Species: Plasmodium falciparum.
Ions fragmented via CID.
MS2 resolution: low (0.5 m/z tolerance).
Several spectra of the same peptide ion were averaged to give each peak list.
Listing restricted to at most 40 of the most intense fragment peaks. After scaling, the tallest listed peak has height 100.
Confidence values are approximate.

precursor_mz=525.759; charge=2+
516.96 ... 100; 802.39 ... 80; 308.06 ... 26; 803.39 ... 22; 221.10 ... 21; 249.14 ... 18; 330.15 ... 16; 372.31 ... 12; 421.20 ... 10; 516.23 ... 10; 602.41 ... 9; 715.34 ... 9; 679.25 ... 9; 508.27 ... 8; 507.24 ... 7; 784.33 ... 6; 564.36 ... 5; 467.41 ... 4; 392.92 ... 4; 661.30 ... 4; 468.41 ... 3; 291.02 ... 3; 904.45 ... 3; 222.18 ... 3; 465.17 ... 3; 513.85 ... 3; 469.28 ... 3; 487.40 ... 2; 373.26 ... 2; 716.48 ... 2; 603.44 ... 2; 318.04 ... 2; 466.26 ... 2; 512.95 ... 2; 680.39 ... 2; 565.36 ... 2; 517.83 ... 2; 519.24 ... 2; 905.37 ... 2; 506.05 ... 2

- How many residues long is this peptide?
  A total of 9 residues.

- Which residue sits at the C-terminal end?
  The residue is lysine (K).

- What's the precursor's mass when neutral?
  The calculation (m/z − 1.00728) × 2 returns 1049.503 Da.

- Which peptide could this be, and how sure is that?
  TFSLDDPQK
Posterior probability: 99%

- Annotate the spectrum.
    221.10 a(2)+
  249.14 b(2)+
  308.06 a(3)+
  318.04 b(3)-H2O+
  372.31 y(3)+
  373.26 y(3)+ isotope
  421.20 a(4)+
  487.40 y(4)+
  516.96 precursor-H2O++
  564.36 b(5)+
  565.36 b(5)+ isotope
  602.41 y(5)+
  603.44 y(5)+ isotope
  661.30 b(6)-H2O+
  679.25 b(6)+
  680.39 b(6)+ isotope
  715.34 y(6)+
  716.48 y(6)+ isotope
  784.33 y(7)-H2O+
  802.39 y(7)+
  803.39 y(7)+ isotope
  904.45 b(8)+
  905.37 b(8)+ isotope

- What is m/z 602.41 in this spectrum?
  The identity of the m/z 602.41 peak is y(5)+: the last 5 residues (DDPQK), charge 1+.